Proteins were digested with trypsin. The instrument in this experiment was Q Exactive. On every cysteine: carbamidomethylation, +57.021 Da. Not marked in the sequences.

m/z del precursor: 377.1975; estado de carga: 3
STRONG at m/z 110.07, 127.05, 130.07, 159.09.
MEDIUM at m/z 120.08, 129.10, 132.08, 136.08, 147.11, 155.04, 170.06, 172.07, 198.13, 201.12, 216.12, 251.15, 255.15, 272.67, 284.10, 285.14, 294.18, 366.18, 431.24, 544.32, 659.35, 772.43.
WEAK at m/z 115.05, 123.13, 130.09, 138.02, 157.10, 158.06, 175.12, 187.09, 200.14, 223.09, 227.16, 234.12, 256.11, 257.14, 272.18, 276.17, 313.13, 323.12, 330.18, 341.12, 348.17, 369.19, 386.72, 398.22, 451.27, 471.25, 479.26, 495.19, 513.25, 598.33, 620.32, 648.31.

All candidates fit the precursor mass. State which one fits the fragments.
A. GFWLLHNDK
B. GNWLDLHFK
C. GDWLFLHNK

B
Match counts for b and y ions: 2 for A, 11 for B and 2 for C.

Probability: 99%
Fragment assignments: [(110.07, "immonium H"), (120.08, "immonium F"), (129.10, "y1-H2O+"), (130.09, "y1-NH3+"), (147.11, "y1+"), (155.04, "b2-NH3+"), (159.09, "immonium W"), (172.07, "b2+"), (216.12, "y3++"), (251.15, "internal LH"), (257.14, "internal HF-CO"), (272.67, "y4++"), (276.17, "y2-H2O+"), (285.14, "internal HF"), (294.18, "y2+"), (330.18, "y5++"), (341.12, "b3-NH3+"), (366.18, "internal DLH"), (386.72, "y6++"), (398.22, "internal LHF"), (431.24, "y3+"), (471.25, "y7-NH3++"), (479.26, "internal LDLH"), (513.25, "internal DLHF"), (544.32, "y4+"), (659.35, "y5+"), (772.43, "y6+")]